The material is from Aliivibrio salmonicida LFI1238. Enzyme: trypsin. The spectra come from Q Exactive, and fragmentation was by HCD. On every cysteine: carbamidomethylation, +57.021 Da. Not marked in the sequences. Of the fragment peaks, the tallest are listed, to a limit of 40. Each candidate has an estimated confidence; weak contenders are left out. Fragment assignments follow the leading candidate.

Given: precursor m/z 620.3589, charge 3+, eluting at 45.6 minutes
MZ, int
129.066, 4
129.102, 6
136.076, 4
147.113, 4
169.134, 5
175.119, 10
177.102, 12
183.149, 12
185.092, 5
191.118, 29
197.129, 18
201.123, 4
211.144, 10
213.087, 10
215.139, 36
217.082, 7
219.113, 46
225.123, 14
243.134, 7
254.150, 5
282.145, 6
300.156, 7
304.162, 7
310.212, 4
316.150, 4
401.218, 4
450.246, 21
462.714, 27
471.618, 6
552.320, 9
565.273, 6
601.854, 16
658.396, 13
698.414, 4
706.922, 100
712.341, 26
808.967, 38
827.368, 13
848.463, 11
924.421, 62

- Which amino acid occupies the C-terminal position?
  R, arginine.

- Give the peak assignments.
  175.12: y1
848.46: y8
552.32: y10^2+
601.85: y11^2+
658.40: y12^2+
706.92: y13^2+
808.97: y15^2+
243.13: b2
300.16: b3
698.41: y13-NH3^2+
225.12: b2-H2O
282.15: b3-H2O
215.14: a2
183.15: internal-PL-CO
185.09: internal-PS
211.14: internal-PL
310.21: internal-PLV
136.08: Y immonium

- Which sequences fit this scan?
  1. EIGFPLVVRPSYVLGGR (almost certain)
Probable second peptide in the scan: AFVPDFDGFAR (2+, m/z 621.30): b2 219.11, y4 450.25, y5 565.27, y6 712.34, y7 827.37, y8 924.42